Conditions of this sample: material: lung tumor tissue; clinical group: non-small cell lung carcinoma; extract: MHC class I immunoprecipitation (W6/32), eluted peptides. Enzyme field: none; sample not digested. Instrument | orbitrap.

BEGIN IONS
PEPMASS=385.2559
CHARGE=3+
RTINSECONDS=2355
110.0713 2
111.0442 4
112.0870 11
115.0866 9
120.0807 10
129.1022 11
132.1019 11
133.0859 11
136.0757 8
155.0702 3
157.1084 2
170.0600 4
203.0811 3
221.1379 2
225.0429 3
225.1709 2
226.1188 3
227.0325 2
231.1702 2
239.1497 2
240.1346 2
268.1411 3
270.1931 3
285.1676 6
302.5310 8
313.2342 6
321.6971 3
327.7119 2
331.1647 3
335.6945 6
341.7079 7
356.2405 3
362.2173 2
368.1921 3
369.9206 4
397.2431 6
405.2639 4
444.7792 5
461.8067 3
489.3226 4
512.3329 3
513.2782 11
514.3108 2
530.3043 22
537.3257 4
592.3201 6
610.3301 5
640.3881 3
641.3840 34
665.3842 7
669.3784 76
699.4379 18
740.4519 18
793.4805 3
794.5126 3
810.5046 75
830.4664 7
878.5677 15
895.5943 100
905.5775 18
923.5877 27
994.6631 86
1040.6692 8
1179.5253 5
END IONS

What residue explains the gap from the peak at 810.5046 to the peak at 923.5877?
Taking the difference yields 113.0831, in agreement with leucine or isoleucine (L/I), residue mass 113.0841.

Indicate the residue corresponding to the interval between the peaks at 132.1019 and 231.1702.
Spacing 99.0683 -> valine (V), residue mass 99.0684.

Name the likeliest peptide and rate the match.
RQRIQKLVL (99%)

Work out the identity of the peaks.
Imm-R-NH3	112.0870
y1	132.1019
b3²⁺	221.1379
y2	231.1702
b2-NH3	268.1411
b2	285.1676
b5²⁺	341.7079
b6-NH3²⁺	397.2431
b4-NH3	537.3257
b5-NH3	665.3842
b6-NH3	793.4805
b6	810.5046
a7	895.5943
b7-H2O	905.5775
b7	923.5877

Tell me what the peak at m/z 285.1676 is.
m/z 285.1676 is assigned as b2, that is, the first 2 residues (RQ), charge 1+.

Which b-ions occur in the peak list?
b2, b3, b5, b6 and b7.

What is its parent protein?
Ran-binding protein 9 (RANBP9, Q96S59), residues 407 to 415.

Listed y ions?
y1 and y2.